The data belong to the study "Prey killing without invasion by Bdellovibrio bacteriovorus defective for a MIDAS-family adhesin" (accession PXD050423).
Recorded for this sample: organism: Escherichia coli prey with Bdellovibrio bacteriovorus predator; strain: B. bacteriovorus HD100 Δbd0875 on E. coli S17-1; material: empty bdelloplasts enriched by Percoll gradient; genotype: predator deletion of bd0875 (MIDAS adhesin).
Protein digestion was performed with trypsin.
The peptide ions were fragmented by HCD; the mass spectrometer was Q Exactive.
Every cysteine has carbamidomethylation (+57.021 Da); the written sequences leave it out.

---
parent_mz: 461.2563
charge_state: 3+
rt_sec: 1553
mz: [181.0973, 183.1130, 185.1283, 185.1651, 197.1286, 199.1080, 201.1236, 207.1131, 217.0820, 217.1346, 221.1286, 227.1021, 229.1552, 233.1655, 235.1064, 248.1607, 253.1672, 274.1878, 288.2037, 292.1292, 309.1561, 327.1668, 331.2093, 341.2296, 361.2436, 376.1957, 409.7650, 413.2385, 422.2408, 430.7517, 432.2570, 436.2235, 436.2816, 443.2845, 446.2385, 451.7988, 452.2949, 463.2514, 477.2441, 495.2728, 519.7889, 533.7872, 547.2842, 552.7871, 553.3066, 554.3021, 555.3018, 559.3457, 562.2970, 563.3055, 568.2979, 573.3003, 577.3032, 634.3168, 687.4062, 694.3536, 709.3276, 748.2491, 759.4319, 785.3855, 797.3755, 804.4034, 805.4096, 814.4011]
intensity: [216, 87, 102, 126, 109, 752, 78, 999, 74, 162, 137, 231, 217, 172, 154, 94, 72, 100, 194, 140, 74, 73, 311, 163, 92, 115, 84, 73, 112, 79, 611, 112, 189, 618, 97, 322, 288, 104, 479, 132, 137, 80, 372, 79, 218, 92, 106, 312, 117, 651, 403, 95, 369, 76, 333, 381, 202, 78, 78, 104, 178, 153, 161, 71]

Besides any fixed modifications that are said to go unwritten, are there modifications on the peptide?
No, nothing to report.

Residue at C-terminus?
Leucine or isoleucine (L/I)

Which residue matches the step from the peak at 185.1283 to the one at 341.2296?
Spacing 156.1013 -> arginine (R), residue mass 156.1011.

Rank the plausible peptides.
ALRPDEDRLSPL (90%)

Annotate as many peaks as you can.
ion	m/z
y2	229.1552
b2	185.1283
b3	341.2296
b5	553.3066
b7	797.3755
b8++	477.2441
b9++	533.7872
b10++	577.3032
b10-H2O++	568.2979